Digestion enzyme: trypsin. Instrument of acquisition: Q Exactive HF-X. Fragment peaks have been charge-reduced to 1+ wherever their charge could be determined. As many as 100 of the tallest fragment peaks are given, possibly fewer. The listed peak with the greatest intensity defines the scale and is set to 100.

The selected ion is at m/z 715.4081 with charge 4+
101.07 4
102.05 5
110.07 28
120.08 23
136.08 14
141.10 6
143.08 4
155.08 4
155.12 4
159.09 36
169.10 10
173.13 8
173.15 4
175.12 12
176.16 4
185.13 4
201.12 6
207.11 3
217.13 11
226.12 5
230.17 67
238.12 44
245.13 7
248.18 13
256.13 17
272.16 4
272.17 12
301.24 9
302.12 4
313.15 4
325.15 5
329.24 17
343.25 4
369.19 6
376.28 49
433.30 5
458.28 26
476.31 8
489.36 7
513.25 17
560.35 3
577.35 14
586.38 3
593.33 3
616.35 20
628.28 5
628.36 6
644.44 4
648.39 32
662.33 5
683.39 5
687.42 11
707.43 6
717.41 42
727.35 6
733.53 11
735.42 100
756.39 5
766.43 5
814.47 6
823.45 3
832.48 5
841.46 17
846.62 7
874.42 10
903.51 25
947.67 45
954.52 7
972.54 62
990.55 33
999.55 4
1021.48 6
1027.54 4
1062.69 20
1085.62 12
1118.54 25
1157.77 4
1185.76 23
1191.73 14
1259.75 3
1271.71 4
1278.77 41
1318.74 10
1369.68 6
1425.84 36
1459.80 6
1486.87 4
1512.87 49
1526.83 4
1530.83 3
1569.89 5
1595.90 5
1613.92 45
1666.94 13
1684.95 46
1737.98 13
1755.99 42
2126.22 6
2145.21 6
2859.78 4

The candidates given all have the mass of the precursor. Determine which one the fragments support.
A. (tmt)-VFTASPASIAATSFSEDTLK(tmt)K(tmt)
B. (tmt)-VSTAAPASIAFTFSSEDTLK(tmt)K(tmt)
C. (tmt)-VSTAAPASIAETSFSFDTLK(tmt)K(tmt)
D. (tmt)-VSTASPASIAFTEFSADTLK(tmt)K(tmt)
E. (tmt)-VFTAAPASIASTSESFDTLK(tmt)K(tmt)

Select A ((tmt)-VFTASPASIAATSFSEDTLK(tmt)K(tmt)). Tally of matched b and y ions: 20 for A, 11 for B, 6 for C, 6 for D and 12 for E.

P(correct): 99%
What each peak is: immonium E 102.05; immonium F 120.08; PA-CO internal 141.10; AA internal 143.08; PA internal 169.10; SI-CO internal 173.13; IA internal 185.13; SI internal 201.12; cleaved tag 230.17; ASP-H2O internal 238.12; ASP internal 256.13; ASI internal 272.16; a1 301.24; b1 329.24; y1 376.28; b2 476.31; b3 577.35; b4 648.39; DTLK(tmt) internal 687.42; a5 707.43; b5-H2O 717.41; y2 733.53; b5 735.42; b6-H2O 814.47; b6 832.48; y3 846.62; b7 903.51; y4 947.67; b8-H2O 972.54; b8 990.55; y5 1062.69; b9-H2O 1085.62; y6 1191.73; y7 1278.77; y8 1425.84; y9 1512.87; y10-H2O 1595.90; y10 1613.92; y11-H2O 1666.94; y11 1684.95; y12-H2O 1737.98; y12 1755.99